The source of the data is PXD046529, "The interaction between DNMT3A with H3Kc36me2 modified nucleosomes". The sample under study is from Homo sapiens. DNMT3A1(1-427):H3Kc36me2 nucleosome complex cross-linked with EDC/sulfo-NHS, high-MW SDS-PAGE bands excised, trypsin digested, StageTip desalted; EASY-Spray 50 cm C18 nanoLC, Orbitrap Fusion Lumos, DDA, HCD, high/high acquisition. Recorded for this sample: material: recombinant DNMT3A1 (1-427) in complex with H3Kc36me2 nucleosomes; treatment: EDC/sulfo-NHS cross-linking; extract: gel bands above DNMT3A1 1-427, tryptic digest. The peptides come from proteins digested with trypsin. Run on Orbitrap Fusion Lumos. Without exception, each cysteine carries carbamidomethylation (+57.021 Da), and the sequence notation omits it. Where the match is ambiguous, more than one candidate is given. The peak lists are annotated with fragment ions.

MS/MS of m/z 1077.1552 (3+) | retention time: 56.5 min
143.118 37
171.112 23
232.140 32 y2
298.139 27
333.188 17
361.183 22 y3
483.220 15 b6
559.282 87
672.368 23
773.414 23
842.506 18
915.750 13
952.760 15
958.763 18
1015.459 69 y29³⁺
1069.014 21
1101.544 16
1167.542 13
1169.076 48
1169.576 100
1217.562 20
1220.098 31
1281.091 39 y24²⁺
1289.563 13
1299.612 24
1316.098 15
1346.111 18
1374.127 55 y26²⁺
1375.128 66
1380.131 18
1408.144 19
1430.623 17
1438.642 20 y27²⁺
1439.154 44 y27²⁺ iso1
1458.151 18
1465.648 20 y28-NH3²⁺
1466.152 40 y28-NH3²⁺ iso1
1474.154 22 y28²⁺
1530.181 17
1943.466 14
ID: GGAPAEGEGAAETLPEASRAVEN(deam)GCCTPKEGR
Match probability: 40%
Precursor neutral mass: 3228.444 Da